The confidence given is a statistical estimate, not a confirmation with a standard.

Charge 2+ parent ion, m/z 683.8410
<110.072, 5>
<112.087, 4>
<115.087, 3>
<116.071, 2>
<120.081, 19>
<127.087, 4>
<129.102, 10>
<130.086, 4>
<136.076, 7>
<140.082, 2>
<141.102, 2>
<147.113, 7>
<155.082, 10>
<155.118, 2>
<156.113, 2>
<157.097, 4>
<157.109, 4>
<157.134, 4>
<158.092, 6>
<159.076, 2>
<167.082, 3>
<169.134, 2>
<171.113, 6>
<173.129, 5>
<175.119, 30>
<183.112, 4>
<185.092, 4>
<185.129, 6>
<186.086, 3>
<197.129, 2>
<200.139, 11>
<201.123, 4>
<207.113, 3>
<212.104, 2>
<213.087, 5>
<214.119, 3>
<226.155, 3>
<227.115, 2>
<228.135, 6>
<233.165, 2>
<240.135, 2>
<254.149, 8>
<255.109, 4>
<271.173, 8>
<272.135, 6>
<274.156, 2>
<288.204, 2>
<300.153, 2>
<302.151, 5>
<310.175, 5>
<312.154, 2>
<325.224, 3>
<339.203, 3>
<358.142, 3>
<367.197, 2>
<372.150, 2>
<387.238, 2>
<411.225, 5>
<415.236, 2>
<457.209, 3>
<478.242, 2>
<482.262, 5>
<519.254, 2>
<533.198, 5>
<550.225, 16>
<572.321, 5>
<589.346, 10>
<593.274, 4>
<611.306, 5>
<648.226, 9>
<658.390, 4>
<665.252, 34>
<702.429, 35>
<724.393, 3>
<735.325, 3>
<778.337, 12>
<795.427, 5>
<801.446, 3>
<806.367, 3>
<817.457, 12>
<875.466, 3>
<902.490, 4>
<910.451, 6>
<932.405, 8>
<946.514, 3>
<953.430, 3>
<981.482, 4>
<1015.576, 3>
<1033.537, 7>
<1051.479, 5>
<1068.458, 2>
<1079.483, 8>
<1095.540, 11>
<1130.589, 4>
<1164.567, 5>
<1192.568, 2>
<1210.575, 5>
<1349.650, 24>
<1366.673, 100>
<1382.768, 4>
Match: RDYDDLPGFIR 0.99
Modified residues: none; Monoisotopic mass: 1365.6677 Da; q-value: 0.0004; Residues the ladder does not order: Y3-D4, P7-G8
Annotation:
* 112.087 = Imm-R-NH3
* 120.081 = Imm-F
* 136.076 = Imm-Y
* 157.109 = y1-H2O
* 158.092 = y1-NH3
* 175.119 = y1
* 255.109 = b2-NH3
* 271.173 = y2-NH3
* 272.135 = b2
* 288.204 = y2
* 302.151 = int. PGF
* 415.236 = int. LPGF
* 533.198 = b4-NH3
* 550.225 = b4
* 572.321 = y5-NH3
* 589.346 = y5
* 648.226 = b5-NH3
* 665.252 = b5
* 702.429 = y6
* 778.337 = b6
* 817.457 = y7
* 932.405 = b8
* 1051.479 = a9
* 1079.483 = b9
* 1095.540 = y9
* 1164.567 = a10
* 1192.568 = b10
* 1210.575 = y10
* 1366.673 = prec

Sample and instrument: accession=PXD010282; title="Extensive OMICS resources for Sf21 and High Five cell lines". Species listed for the study: Spodoptera frugiperda and Trichoplusia ni. The sample: strain: Sf21; material: cells; extract: tryptic peptides, high pH reversed-phase prefractionated; method: MaxQuant Andromeda peak list, HCD FTMS. Proteins were subjected to digestion with trypsin. The peak lists were processed by MaxQuant, which moves fragments of known charge to their 1+ m/z.